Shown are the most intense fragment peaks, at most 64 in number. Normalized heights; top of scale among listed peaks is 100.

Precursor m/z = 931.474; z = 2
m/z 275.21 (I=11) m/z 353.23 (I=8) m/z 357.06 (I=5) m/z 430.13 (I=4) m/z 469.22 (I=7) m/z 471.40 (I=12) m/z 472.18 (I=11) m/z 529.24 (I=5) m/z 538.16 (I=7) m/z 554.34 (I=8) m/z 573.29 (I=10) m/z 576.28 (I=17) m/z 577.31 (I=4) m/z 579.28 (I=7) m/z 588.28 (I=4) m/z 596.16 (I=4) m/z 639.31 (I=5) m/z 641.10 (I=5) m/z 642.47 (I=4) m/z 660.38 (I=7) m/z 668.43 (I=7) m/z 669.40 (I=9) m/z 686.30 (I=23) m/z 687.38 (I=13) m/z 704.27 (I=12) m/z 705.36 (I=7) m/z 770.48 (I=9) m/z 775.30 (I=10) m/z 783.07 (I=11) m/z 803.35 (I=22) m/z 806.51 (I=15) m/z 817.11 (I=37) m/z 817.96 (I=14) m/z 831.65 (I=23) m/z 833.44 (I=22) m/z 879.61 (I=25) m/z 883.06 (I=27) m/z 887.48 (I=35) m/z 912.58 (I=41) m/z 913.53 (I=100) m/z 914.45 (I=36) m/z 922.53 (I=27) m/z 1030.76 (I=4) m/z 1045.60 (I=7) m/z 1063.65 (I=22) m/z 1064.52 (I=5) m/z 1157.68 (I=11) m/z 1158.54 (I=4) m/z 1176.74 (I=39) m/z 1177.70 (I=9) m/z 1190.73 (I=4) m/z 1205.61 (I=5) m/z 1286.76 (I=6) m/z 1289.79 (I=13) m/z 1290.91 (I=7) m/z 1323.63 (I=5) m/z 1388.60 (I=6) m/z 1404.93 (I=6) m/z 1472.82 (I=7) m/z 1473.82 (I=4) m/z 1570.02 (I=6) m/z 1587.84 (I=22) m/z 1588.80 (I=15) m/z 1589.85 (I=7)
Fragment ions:
275.21 y2
430.13 a4
471.40 y4-H2O
573.29 b5
576.28 y5
577.31 y5 M+1
668.43 b6-H2O
669.40 b6-NH3
686.30 b6
687.38 b6 M+1
806.51 y7
831.65 y14(2+)
922.53 precursor-H2O(2+)
1045.60 y9-H2O
1063.65 y9
1064.52 y9 M+1
1157.68 b10
1158.54 b10 M+1
1176.74 y10
1177.70 y10 M+1
1286.76 b11
1289.79 y11
1290.91 y11 M+1
1404.93 y12
1472.82 b13
1473.82 b13 M+1
1587.84 b14
1588.80 b14 M+1
Proposed peptide: AEQEDIIEKTESVDKK, 99%
Mods: none; Chemical formula: C78H132N20O32; Theoretical neutral mass: 1860.9317 Da; Backbone bonds with an ion: 10 of 15; Protein: SWI/SNF complex subunit SWI3 (SWI3, P32591); Species: Saccharomyces cerevisiae; Measured neutral mass: 1860.933 Da; Residues the ladder does not order: A1-E2, Q3-E4, E8-K9, S12-V13

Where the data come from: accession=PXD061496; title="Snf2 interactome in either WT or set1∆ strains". Sample source (organism): Saccharomyces cerevisiae. The sample: material: Snf2-GFP affinity purification; extract: GFP nanobody pull-down, in-gel trypsin digest. Protein cleavage by trypsin. Instrument = Orbitrap Fusion. The fragment scans are low resolution (about ±0.5 m/z).